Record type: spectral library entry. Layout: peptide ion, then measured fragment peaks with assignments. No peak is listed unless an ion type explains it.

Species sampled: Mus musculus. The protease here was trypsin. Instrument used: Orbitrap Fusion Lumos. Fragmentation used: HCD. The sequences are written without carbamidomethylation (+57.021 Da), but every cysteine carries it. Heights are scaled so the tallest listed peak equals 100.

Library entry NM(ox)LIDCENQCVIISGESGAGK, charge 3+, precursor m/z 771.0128
692.317,100 = y8; 805.400,87 = y9; 918.483,87 = y10; 605.285,50 = y7; 262.084,40 = b2; 488.251,39 = b4; 375.168,35 = b3; 1017.549,31 = y11
419.223,23 = y5; 1177.579,15 = y12; 603.277,15 = b5; 332.191,13 = y4; 1134.451,12 = b9; 763.308,10 = b6; 892.346,10 = b7; 204.133,10 = y2
460.256,9 = a4; 1006.392,7 = b8; 198.086,7 = b2-CH4SO; 674.308,7 = y8-H2O; 232.110,6 = internal CV-CO; 519.148,6 = internal DCEN; 199.179,6 = internal LI-CO; 1295.484,6 = b10 isotope
1393.545,5 = b11; 243.107,5 = internal NQ; 275.170,4 = y3; 405.106,4 = internal DCE; 548.266,4 = y6; 276.063,4 = internal DC; 1294.480,4 = b10; 900.480,4 = y10-H2O
787.390,4 = y9-H2O; 942.399,4 = b8-CH4SO; 260.105,4 = internal CV; 227.174,3 = internal LI; 245.058,3 = b2-NH3; 644.815,3 = y13-NH3 2+; 201.122,3 = internal IS; 358.141,3 = b3-NH3
373.188,3 = internal CVI; 532.181,3 = internal CENQ; 1117.415,3 = b9-NH3; 213.159,3 = internal VI; 875.319,3 = b7-NH3; 185.164,3 = internal VI-CO; 1277.451,3 = b10-NH3
Confidence in the match: almost certain

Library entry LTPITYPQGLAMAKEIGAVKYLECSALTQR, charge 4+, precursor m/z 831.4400
878.792,100 = y24 3+; 183.148,54 = internal PI-CO; 249.159,48 = internal YL-CO; 1317.685,43 = y24 2+; 341.217,36 = internal IGAV; 1240.594,34 = y10; 964.448,32 = y8; 1205.631,31 = y22 2+ isotope
778.409,29 = y28 4+ 2nd isotope; 211.143,28 = internal PI; 1077.531,27 = y9; 312.191,26 = b3; 835.405,24 = y7; 778.158,23 = y28 4+ isotope; 277.154,23 = internal YL; 1205.129,19 = y22 2+
237.122,18 = internal TY-CO; 933.147,17 = y25 3+; 294.180,17 = b3-H2O; 1120.078,16 = y20 2+; 919.470,16 = y16 2+; 226.117,15 = internal PQ; 966.829,15 = y26 3+; 777.908,14 = y28 4+
1037.208,14 = y28 3+ isotope; 215.138,14 = b2; 684.848,13 = y11 2+; 187.143,13 = a2; 475.253,13 = internal PITY; 1368.686,12 = y11; 396.223,11 = internal PQGL; 984.022,11 = y17 2+ isotope
675.376,10 = y6; 404.224,10 = y3; 854.953,9 = y15 2+; 1019.040,9 = y18 2+; 798.412,8 = y14 2+; 983.519,7 = y17 2+; 265.117,7 = internal TY; 1036.873,7 = y28 3+
1595.816,6 = y14; 588.344,6 = y5; 283.139,6 = internal PQG; 517.309,6 = y4; 1176.611,6 = y21 2+; 467.259,5 = internal PQGLA; 598.298,5 = internal PQGLAM; 846.441,5 = y23 3+
1167.608,5 = y21-H2O 2+; 1260.645,5 = y23-NH3 2+; 175.118,5 = y1; 1269.161,5 = y23 2+; 1309.178,4 = y24-NH3 2+
Confidence in the match: almost certain

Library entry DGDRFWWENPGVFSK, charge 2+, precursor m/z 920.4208
1206.489,100 = b9; 634.353,65 = y6; 381.211,61 = y3; 1092.448,55 = b8; 1459.631,48 = b12; 234.144,41 = y2; 1360.563,40 = b11; 1431.635,38 = a12
911.910,25 = prec-NH3 2+; 863.409,22 = y14 2+ isotope; 963.404,20 = b7; 862.908,19 = y14 2+; 680.785,19 = b11 2+; 1606.700,18 = b13; 777.326,18 = b6; 1578.702,17 = a13
911.419,16 = prec-H2O 2+; 748.394,14 = y7; 254.149,14 = internal PGV; 672.273,13 = b11-NH3 2+; 1189.467,12 = b9-NH3; 1178.494,12 = a9; 147.112,10 = y1; 216.133,10 = y2-H2O
480.279,9 = y4; 444.181,9 = b4; 776.883,8 = y12 2+; 1063.510,8 = y9; 1693.731,8 = b14; 877.436,7 = y8; 616.342,7 = y6-H2O; 401.217,7 = internal PGVF
155.080,7 = internal PG; 1442.613,6 = b12-NH3; 1343.538,6 = b11-NH3; 1064.457,6 = a8; 363.201,6 = y3-H2O; 159.091,5 = immonium W; 603.750,5 = b9 2+; 591.250,5 = b5
488.248,5 = internal PGVFS; 749.333,5 = a6; 1249.593,5 = y10; 537.300,5 = y5; 1075.422,5 = b8-NH3; 212.102,5 = internal NP; 935.409,4 = a7; 1188.477,4 = b9-H2O
269.123,4 = internal NPG; 235.106,4 = internal FS; 946.374,4 = b7-NH3; 1303.544,3 = b10; 731.370,3 = y7-NH3; 760.299,3 = b6-NH3; 652.274,3 = b10 2+; 546.727,2 = b8 2+
1589.670,2 = b13-NH3
Confidence in the match: almost certain

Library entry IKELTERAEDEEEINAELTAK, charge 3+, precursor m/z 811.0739
1095.516,100 = y19 2+; 1030.995,31 = y18 2+; 746.400,28 = y7; 974.454,26 = y17 2+; 773.378,24 = y20 3+; 786.868,18 = b13 2+; 1086.513,17 = y19-H2O 2+; 242.185,16 = b2
859.484,16 = y8; 371.226,15 = b3; 319.196,14 = y3; 1159.563,12 = y20 2+; 432.279,11 = y4; 722.347,11 = b12 2+; 1246.607,11 = y11; 988.524,10 = y9
632.357,10 = y6; 218.148,9 = y2; 561.321,8 = y5; 1572.729,7 = b13; 1117.567,6 = y10; 593.305,6 = b10 2+; 900.432,6 = b15 2+; 843.411,5 = b14 2+
1000.470,5 = b17 2+; 1361.634,5 = y12; 1185.599,5 = b10; 936.448,5 = b16 2+ isotope; 1022.990,5 = y18-NH3 2+ isotope; 923.929,5 = y16 2+; 965.948,4 = y17-NH3 2+; 805.070,4 = prec-H2O 3+
658.329,4 = b11 2+ isotope; 935.946,3 = b16 2+; 428.210,3 = internal EINA; 991.958,3 = b17-NH3 2+; 859.405,3 = y15 2+; 215.138,3 = internal LT; 1443.676,3 = b12; 228.132,3 = internal IN
927.435,3 = b16-NH3 2+; 1022.490,3 = y18-NH3 2+; 657.825,3 = b11 2+; 1070.584,2 = b9; 315.128,2 = internal NAE; 915.416,2 = y16-NH3 2+; 1561.713,2 = y14; 1150.556,2 = y20-H2O 2+
225.158,2 = b2-NH3; 535.790,2 = b9 2+
Confidence in the match: almost certain